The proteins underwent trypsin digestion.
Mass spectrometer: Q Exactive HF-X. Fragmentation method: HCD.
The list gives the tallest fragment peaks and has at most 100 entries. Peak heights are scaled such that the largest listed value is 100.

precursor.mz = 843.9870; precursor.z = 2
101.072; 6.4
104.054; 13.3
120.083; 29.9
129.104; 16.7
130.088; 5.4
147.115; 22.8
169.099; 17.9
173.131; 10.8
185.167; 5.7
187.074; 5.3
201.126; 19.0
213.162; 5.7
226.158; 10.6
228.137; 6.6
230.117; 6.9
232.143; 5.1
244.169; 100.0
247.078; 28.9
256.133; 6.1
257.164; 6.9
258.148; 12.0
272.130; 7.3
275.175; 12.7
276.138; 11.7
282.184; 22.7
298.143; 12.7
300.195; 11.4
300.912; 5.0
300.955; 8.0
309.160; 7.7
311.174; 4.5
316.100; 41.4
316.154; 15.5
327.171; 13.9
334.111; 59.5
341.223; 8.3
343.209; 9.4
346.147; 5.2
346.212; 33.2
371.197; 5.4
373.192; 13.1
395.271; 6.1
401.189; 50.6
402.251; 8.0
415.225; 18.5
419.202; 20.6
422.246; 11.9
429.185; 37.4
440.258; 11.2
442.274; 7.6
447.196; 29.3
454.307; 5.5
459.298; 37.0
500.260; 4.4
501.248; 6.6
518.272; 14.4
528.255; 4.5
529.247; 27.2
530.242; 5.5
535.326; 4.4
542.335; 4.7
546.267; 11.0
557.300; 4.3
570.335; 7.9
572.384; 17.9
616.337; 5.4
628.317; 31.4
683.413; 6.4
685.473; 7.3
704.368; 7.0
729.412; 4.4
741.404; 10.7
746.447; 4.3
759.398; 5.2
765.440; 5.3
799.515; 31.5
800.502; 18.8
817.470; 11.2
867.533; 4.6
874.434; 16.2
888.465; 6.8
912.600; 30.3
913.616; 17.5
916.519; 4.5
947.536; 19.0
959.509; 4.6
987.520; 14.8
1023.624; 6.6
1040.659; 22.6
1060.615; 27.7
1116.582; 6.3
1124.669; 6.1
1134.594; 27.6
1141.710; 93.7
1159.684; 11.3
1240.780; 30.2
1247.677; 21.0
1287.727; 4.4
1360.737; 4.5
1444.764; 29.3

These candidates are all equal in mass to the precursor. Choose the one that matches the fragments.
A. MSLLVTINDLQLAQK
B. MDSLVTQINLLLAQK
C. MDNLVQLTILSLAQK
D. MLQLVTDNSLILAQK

Which one? B, MDSLVTQINLLLAQK. The b and y ion matches total 5 for A, 16 for B, 5 for C and 7 for D.

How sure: near certain, 99%
Explained peaks: 1141.710 (y10) | 334.111 (b3) | 316.100 (b3-H2O) | 429.185 (b4-H2O) | 459.298 (y4) | 346.212 (y3) | 799.515 (y7) | 912.600 (y8) | 1240.780 (y11) | 447.196 (b4) | 247.078 (b2) | 147.115 (y1) | 282.184 (int SLV-H2O) | 1040.659 (y9) | 419.202 (a4) | 415.225 (int DSLV) | 572.384 (y5) | 129.104 (y1-H2O) | 316.154 (int DSL) | 518.272 (a5) | 104.054 (immonium M) | 275.175 (y2) | 298.143 (int DSL-H2O) | 258.148 (y2-NH3) | 300.195 (int SLV) | 546.267 (b5) | 341.223 (int INL) | 442.274 (y4-NH3) | 685.473 (y6) | 257.164 (y2-H2O) | 888.465 (b8) | 1023.624 (y9-NH3) | 101.072 (immonium Q) | 454.307 (int INLL) | 130.088 (y1-NH3) | 528.255 (b5-H2O)
Likely co-fragmented peptide: SAPAIIFIDEIDAVGR (2+), giving 232.143 (y2) | 256.133 (b3) | 327.171 (b4) | 402.251 (y4) | 440.258 (b5) | 874.434 (y8) | 987.520 (y9) | 1134.594 (y10) | 1247.677 (y11)